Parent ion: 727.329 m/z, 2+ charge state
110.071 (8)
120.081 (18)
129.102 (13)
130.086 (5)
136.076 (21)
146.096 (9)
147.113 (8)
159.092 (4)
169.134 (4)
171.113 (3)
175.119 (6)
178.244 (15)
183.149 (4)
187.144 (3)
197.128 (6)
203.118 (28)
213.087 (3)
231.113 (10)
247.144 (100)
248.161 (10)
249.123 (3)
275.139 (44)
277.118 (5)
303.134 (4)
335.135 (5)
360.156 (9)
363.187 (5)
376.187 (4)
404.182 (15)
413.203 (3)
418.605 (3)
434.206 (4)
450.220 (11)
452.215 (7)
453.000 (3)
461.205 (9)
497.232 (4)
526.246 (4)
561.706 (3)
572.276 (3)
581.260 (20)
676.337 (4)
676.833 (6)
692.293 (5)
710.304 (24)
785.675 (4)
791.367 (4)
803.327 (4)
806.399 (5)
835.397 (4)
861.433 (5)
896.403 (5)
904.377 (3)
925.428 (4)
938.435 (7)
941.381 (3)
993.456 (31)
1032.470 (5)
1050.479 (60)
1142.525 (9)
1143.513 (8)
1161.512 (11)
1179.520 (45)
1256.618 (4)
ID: [+26.0157]-TFEGPSVEMSDTK
Certainty: more likely than not, 70%
Other candidates: other (less likely, 30%)
Ions assigned: {"120.081": "imm. F", "129.102": "y(1)-H2O", "130.086": "y(1)-NH3", "147.113": "y(1)", "247.144": "a(2)", "248.161": "y(2)", "249.123": "internal FE-CO", "275.139": "b(2)", "277.118": "internal FE", "360.156": "internal VEM", "363.187": "y(3)", "376.187": "a(3)", "404.182": "b(3)", "413.203": "internal PSVE", "450.220": "y(4)", "461.205": "b(4)", "497.232": "y(9)^2", "581.260": "y(5)", "692.293": "y(6)-H2O", "710.304": "y(6)", "791.367": "y(7)-H2O", "896.403": "y(8)", "993.456": "y(9)", "1032.470": "y(10)-H2O", "1050.479": "y(10)", "1161.512": "y(11)-H2O", "1179.520": "y(11)"}

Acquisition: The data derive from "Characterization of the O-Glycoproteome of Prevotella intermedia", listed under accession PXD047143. Species of origin: Prevotella intermedia ATCC 25611 = DSM 20706. Sample conditions: strain: ATCC 25611. The protein sample was treated with trypsin for digestion. Spectra were acquired on Orbitrap Fusion Lumos.